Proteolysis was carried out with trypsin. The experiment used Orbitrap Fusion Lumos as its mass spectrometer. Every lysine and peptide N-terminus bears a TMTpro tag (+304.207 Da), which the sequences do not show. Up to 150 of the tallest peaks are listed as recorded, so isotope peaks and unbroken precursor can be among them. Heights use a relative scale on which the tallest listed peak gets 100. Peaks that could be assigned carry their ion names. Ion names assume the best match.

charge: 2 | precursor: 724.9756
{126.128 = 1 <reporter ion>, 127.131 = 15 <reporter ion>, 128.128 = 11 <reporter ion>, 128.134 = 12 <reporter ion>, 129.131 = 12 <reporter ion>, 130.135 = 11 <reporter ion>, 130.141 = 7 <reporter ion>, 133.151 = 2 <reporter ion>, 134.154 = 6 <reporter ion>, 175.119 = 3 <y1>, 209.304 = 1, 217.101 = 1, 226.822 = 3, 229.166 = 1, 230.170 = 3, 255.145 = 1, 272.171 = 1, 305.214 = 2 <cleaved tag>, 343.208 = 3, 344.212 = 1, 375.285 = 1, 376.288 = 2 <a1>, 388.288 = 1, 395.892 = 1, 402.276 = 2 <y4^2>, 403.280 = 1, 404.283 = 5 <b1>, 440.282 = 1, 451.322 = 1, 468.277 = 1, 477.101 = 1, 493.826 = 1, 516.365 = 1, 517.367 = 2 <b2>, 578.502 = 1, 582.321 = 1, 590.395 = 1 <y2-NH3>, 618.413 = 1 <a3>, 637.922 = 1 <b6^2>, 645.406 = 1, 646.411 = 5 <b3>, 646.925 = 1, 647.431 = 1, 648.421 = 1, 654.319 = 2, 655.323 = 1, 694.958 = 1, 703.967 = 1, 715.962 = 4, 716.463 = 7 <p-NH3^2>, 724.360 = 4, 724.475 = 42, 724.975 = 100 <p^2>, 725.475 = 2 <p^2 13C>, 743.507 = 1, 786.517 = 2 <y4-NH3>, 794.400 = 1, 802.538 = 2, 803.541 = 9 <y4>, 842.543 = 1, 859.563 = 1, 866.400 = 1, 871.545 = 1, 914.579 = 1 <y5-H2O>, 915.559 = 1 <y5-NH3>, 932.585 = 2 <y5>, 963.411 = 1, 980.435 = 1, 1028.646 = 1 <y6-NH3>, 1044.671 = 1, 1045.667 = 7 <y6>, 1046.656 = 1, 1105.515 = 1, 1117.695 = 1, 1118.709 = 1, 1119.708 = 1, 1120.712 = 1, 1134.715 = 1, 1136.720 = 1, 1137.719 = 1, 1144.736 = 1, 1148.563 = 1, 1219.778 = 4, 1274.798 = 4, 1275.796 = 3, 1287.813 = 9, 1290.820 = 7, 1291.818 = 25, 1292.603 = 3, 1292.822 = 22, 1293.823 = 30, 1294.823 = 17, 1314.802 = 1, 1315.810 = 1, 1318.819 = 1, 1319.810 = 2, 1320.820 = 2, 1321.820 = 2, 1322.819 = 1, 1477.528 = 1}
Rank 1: VIEPVKR (confidence 0.98)
Modified residues: only the fixed ones
Theoretical neutral mass: 1447.9372 Da
Bond coverage: 4 of 6
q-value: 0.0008
Neutral mass: 1447.937 Da
Stretches of unproven order: P4-K6